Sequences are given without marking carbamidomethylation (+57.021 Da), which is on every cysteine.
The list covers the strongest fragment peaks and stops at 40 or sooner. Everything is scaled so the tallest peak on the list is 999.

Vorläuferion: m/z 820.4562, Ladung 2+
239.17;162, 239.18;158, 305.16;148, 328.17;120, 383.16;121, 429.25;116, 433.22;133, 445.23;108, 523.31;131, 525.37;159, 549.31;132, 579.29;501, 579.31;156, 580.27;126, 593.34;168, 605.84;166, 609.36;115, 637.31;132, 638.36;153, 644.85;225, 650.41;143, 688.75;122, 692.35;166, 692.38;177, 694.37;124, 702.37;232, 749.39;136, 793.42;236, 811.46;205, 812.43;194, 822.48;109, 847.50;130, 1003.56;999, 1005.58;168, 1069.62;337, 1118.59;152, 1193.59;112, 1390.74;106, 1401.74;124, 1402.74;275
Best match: [Delta:H(2)C(2)]-LVINGNPITIFQER (confidence 35%)
Assigned peaks: y4+ 579.29, y5+ 692.38, y6+ 793.42, y8+ 1003.56, y11++ 644.85, y12+ 1401.74, b2+ 239.18, b8+ 847.50, y10-NH3++ 579.31, precursor-H2O++ 811.46

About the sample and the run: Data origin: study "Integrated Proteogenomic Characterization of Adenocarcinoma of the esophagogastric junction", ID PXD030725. The sample originates from Homo sapiens. The sample: material: esophagogastric junction tissue. Proteolysis was carried out with trypsin. The spectra were recorded on autoflex.